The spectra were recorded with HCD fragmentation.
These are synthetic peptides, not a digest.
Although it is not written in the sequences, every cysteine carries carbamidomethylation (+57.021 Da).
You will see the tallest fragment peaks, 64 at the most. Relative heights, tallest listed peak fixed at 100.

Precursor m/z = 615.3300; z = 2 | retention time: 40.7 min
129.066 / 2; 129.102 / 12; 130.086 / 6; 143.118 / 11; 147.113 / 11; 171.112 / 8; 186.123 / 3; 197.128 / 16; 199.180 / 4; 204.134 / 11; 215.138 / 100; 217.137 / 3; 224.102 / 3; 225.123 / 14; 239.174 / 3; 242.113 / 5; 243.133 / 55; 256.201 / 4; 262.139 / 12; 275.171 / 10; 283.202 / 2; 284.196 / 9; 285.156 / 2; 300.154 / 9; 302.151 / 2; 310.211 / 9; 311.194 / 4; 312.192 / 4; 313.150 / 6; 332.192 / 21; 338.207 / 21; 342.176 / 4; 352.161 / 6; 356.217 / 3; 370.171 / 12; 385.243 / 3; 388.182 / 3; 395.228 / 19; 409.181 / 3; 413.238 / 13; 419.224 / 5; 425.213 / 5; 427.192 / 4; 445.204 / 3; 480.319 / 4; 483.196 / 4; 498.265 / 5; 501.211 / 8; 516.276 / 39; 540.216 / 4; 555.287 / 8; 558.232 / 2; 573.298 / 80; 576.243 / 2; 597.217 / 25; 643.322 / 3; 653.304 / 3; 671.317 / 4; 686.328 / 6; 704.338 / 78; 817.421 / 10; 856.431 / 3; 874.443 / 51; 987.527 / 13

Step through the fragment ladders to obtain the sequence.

The precursor ion (m/z 615.3300, charge 2+) has a neutral mass of 1228.645 Da.

For the y series, read from the C-terminus and start from water plus a proton (19.018):
y1 147.113: +128.095 = K
y2 204.134: +57.021 = G
y3 275.171: +71.037 = A
y4 332.192: +57.021 = G
y5 419.224: +87.032 = S
y6 516.276: +97.052 = P
y7 573.298: +57.022 = G
y8 704.338: +131.040 = M
y9 817.421: +113.083 = L/I
y10 874.443: +57.022 = G
y11 987.527: +113.084 = L/I
Subtracting the last y ion from MH+: 242.13 = tentatively E + L/I, or K + N, order unknown

b ladder from the N-terminus, baseline proton = 1.007:
b2 243.133: +242.126 = tentatively E + L/I, or K + N, order unknown
b3 356.217: +113.084 = L/I
b4 413.238: +57.021 = G

These singly charged ions give only part of the sequence: <242.126>LGLMGPSGAGK. Read L as L or I.

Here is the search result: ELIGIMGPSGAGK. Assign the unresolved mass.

242.126: EL, 242.127 by calculation
The peptide's calculated mass is 1228.649 Da.

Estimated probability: 0.99
Identified fragments: 147.11 = y1, 204.13 = y2, 275.17 = y3, 332.19 = y4, 419.22 = y5, 516.28 = y6, 573.30 = y7, 704.34 = y8, 817.42 = y9, 874.44 = y10, 987.53 = y11, 243.13 = b2, 356.22 = b3, 413.24 = b4, 129.10 = y1-H2O, 130.09 = y1-NH3, 186.12 = y2-H2O, 498.27 = y6-H2O, 555.29 = y7-H2O, 686.33 = y8-H2O, 856.43 = y10-H2O, 225.12 = b2-H2O, 338.21 = b3-H2O, 395.23 = b4-H2O, 215.14 = a2, 385.24 = a4, 129.07 = int. GA, 143.12 = int. IG-CO, 171.11 = int. IG, 224.10 = int. GPS-H2O, 242.11 = int. GPS, 284.20 = int. LIG, 302.15 = int. GIM, 313.15 = int. PSGA, 370.17 = int. PSGAG